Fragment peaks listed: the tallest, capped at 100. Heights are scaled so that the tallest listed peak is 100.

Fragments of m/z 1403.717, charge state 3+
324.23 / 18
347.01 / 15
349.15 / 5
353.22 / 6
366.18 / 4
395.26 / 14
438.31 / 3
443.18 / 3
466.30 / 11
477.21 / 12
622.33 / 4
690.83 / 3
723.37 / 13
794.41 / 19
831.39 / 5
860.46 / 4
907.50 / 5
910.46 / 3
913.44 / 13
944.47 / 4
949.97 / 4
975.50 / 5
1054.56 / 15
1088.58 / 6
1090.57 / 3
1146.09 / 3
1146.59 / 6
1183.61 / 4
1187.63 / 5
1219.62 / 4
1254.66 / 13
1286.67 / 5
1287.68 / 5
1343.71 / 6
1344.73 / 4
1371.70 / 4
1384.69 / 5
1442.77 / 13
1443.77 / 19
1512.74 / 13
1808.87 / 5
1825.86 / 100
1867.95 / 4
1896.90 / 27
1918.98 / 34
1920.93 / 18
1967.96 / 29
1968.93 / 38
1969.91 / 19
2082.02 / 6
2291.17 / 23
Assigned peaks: 622.33 y5; 723.37 y6; 794.41 y7; 907.50 y8; 1054.56 y9; 1183.61 y10; 1254.66 y11; 1512.74 y13; 1825.86 y16; 913.44 y16^2; 1896.90 y17; 1967.96 y18; 2291.17 y21; 1146.09 y21^2; 349.15 b3; 477.21 b4; 831.39 b8; 944.47 b9; 910.46 b17^2; 1918.98 b18; 324.23 internal-PLI; 353.22 internal-IAAP; 395.26 internal-PLIA; 443.18 internal-PTDE; 466.30 internal-PLIAA; 1146.59 y21^2+i
Assignment: SNFQPSAVLDKPYAMIGVPLIAAPTDEEAEFLATTAFQR, 0.90
Calculated mass: 4208.1140 Da
Share of listed intensity explained: 66%
Bond coverage: 17 of 38
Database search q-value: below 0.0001
Source protein: Luciferase-like monooxygenase (PA2483, Q9I0Z9)
Protein's organism: Pseudomonas aeruginosa
Neutral mass: 4208.129 Da

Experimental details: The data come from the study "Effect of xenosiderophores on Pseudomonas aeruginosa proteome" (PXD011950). Taxonomy: Pseudomonas aeruginosa PAO1. Sample details: strain: PAO1; material: cell lysate; medium: iron-starvation medium. Protease for the digest: trypsin. Acquired on Q Exactive.